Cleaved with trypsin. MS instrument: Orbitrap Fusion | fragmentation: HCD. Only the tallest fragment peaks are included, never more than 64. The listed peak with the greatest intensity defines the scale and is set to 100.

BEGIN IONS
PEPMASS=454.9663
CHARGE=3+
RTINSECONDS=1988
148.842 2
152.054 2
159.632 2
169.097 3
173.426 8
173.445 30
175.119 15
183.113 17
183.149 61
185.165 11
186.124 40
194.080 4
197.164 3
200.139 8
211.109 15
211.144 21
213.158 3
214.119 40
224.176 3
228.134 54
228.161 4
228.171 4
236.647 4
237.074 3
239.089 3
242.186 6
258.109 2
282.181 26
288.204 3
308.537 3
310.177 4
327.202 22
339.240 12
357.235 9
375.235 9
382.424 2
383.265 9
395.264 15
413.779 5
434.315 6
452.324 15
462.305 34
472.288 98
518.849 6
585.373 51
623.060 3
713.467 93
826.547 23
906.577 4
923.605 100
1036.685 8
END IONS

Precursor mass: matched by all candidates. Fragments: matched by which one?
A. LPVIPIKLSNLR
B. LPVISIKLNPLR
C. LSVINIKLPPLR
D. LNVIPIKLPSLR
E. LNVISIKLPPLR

Option D.

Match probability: 99%
Peak labels: y8 (923.605), y4 (472.288), y6 (713.467), internal-IP-CO (183.149), b2 (228.134), y5 (585.373), internal-NV-CO (186.124), internal-NV (214.119), y8 2+ (462.305), y7 (826.547), b3 (327.202), internal-IP (211.144), internal-IPIK (452.324), b2-NH3 (211.109), y1 (175.119), internal-PIK (339.240), internal-VI-CO (185.165), y6 2+ (357.235), y3 (375.235), y9 (1036.685), a2 (200.139), internal-IK (242.186), y9 2+ (518.849), y7 2+ (413.779), y4 2+ (236.647), b3-NH3 (310.177), y8-NH3 (906.577), internal-VI (213.158), y2 (288.204)